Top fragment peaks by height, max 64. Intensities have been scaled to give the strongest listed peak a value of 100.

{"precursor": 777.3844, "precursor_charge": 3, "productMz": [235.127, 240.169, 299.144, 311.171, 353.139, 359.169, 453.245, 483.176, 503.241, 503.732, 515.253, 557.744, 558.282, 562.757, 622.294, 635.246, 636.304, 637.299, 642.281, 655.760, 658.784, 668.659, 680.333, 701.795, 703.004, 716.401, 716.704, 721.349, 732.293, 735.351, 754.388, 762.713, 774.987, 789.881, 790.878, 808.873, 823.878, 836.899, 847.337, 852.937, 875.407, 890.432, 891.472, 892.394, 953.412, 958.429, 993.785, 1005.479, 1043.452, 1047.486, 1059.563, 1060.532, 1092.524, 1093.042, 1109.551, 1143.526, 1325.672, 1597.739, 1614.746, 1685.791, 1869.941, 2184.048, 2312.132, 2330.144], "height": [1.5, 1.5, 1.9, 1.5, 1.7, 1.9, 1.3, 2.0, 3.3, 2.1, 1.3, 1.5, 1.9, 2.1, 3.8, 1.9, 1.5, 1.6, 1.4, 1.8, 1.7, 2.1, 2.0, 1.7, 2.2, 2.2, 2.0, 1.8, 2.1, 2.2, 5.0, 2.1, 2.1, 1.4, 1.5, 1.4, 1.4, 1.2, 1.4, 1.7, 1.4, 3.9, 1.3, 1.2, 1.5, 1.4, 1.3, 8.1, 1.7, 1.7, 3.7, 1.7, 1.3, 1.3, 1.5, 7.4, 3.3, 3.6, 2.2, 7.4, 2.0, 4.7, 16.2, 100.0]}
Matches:
#1 IVDRPGDHDHETLEAIAENAK | strong, 90%
Modifications: none
Molecular formula: C98H156N30O36
Calculated monoisotopic mass: 2329.1299 Da
Matched intensity: 60%
From protein: CCA tRNA nucleotidyltransferase 1, mitochondrial (Trnt1, Q8K1J6)
Species: Mus musculus
Residues whose order the peaks leave open: I1-P5, G6-H8, H10-E11, T12-E14, I16-A17, E18-A20
Labelled peaks:
y7: 716.40
y10 +TLE: 1059.56
y12 +HE: 1325.67
y16^2+: 875.41
b8: 890.43
b9 +D: 1005.48
b9^2+: 503.24
b11^2+ +HE: 636.30
b14 +TLE: 1614.75
b15 +A: 1685.79
b17 +IA: 1869.94
b20 +ENA: 2184.05
b20^2+: 1092.52
y5-17: 515.25
b6-17^2+: 311.17
b10-18^2+: 562.76
b14-17: 1597.74
precursor: 2330.14

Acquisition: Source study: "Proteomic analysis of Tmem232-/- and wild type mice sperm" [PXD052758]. Taxonomy: Mus musculus. The sample: material: sperm from caudal epididymis; time: 8 weeks old; multiplexed genotypes: Tmem232 knockout and wild type. Protein cleavage by trypsin. For these measurements the instrument was timsTOF Pro. The software merged each recognised isotope cluster into one peak at charge 1.